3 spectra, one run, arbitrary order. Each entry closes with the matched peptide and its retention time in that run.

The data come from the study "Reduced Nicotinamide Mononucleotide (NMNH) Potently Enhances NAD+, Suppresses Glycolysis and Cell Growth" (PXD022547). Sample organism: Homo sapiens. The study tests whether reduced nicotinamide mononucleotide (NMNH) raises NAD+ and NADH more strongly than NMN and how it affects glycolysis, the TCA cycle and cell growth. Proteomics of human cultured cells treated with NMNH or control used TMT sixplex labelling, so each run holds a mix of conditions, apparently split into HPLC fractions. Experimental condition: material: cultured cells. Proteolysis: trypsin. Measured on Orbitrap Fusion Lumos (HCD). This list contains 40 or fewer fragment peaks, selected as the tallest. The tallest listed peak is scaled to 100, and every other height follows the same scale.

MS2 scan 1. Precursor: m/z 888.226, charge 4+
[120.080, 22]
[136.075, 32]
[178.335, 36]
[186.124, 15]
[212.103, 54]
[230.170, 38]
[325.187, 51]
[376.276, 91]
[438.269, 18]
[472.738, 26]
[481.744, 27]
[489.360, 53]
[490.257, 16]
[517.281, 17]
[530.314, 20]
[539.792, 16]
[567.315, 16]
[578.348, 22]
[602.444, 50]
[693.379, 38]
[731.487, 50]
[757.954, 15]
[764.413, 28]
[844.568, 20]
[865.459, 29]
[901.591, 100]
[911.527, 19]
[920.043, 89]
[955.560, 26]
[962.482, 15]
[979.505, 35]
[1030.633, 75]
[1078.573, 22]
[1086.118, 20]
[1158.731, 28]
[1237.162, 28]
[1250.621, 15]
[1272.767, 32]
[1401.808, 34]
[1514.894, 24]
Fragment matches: 376.276: y1, 489.360: y2, 602.444: y3, 731.487: y4, 844.568: y5, 578.348: b3, 693.379: b4, 764.413: b5, 865.459: b6, 979.505: b7, 490.257: b7^2, 1078.573: b8, 539.792: b8^2, 1250.621: b10, 962.482: b7-NH3, 481.744: b7-NH3^2, 212.103: internal PN, 325.187: internal PNI, 438.269: internal PNIL, 530.314: internal GK[TMT6plex]D, 567.315: internal PNILE, 120.080: immonium F, 136.075: immonium Y, 230.170: tag ion
Matches:
- YGK[TMT6plex]DATNVGDEGGFAPNILENNEALELLK[TMT6plex] [probable]
Retention time: 75.9 min

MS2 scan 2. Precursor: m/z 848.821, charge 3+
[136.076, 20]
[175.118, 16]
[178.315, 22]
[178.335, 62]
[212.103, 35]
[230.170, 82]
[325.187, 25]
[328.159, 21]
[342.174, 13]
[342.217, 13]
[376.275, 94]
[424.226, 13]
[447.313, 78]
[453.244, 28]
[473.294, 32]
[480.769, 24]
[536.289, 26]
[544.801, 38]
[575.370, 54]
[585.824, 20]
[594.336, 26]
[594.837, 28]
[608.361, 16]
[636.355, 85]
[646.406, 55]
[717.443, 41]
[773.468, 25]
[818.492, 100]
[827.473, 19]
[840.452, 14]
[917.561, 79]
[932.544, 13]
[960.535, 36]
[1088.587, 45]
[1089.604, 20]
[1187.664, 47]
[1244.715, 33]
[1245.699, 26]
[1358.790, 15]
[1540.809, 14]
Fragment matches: 376.275: y1, 447.313: y2, 575.370: y3, 646.406: y4, 717.443: y5, 818.492: y6, 917.561: y7, 1244.715: y11, 473.294: b2, 636.355: b3, 424.226: b5^2, 960.535: b6, 480.769: b6^2, 1088.587: b7, 544.801: b7^2, 1187.664: b8, 594.336: b8^2, 536.289: b7-NH3^2, 585.824: b8-NH3^2, 608.361: a3, 932.544: a6, 212.103: internal PN, 325.187: internal PNL, 328.159: internal GGNV, 342.174: internal IGGN, 453.244: internal PNLQ, 136.076: immonium Y, 230.170: tag ion, 594.837: b8^2+i
Matches:
- DK[TMT6plex]YPNLQVIGGNVVTAAQAK[TMT6plex] [secure]
Retention time: 70.0 min

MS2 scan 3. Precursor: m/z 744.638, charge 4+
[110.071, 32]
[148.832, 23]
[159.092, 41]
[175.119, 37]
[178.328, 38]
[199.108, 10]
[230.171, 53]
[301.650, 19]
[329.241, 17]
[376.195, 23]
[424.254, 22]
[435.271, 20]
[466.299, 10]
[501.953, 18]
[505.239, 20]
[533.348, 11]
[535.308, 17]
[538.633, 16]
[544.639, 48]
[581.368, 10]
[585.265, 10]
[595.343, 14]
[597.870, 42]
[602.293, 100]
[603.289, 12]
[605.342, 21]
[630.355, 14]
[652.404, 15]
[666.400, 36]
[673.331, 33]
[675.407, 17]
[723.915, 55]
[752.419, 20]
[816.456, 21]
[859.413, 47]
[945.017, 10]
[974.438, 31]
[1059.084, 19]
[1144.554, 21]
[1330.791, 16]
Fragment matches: 175.119: y1, 376.195: y3, 505.239: y4, 602.293: y5, 301.650: y5^2, 673.331: y6, 859.413: y7, 974.438: y8, 1144.554: y10, 329.241: b1, 466.299: b2, 595.343: b3, 533.348: b5^2, 597.870: b6^2, 666.400: b7^2, 723.915: b8^2, 752.419: b9^2, 501.953: b9^3, 816.456: b10^2, 544.639: b10^3, 945.017: b13^2, 630.355: b13^3, 1059.084: b15^2, 585.265: y5-NH3, 110.071: immonium H, 159.092: immonium W, 230.171: tag ion
Matches:
- [TMT6plex]-VHELK[TMT6plex]EHN[Deamidated]GQVTGIDWAPESNR [secure]
Retention time: 47.5 min